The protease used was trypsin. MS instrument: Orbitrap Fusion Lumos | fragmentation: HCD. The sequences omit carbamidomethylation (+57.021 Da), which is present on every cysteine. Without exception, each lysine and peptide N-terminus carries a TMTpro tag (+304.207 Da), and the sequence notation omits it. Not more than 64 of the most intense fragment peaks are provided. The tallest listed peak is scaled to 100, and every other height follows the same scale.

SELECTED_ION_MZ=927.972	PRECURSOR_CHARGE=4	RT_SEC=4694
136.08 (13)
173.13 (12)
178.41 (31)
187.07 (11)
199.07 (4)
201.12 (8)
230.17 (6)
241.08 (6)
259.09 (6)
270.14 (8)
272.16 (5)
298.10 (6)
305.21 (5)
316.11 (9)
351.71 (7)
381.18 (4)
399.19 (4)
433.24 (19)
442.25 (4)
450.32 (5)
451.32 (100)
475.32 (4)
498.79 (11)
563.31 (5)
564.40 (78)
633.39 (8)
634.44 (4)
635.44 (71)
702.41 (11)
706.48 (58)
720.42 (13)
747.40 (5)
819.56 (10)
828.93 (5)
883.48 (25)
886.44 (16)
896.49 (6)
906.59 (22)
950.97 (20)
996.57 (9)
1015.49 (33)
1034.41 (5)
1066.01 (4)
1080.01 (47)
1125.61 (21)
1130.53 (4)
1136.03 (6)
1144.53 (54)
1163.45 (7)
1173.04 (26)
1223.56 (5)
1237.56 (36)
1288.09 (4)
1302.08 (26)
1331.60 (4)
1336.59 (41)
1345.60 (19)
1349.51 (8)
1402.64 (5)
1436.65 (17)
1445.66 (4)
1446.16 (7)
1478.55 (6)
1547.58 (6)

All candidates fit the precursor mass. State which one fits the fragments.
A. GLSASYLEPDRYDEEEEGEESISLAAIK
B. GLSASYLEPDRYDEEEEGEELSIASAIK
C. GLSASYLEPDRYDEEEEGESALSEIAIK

(A)
Matched b and y fragment ions: 24 for A, 20 for B and 18 for C.

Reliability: 0.99
Peak labels:
ion	m/z
y1	451.32
y2	564.40
y3	635.44
y4	706.48
b17(2+)	1144.53
b16(2+)	1080.01
b21-H2O(2+)	1336.59
b19(2+)	1237.56
b15(2+)	1015.49
b20(2+)	1302.08
b18(2+)	1173.04
b6	883.48
y6	906.59
b8	1125.61
b14(2+)	950.97
b21(2+)	1345.60
b23-H2O(2+)	1436.65
b13(2+)	886.44
immonium Y	136.08
b5	720.42
internal LS-CO	173.13
internal EG	187.07
b5-H2O	702.41
y5	819.56
b7	996.57
internal EEG	316.11
internal LS	201.12
b4	633.39
b23(2+)+i	1446.16
internal EE	259.09
internal EEG-H2O	298.10
internal EE-H2O	241.08
b17-NH3(2+)	1136.03
internal LSA	272.16
b12(2+)	828.93
b11(2+)	747.40
tag ion	305.21
b2	475.32
b23(2+)	1445.66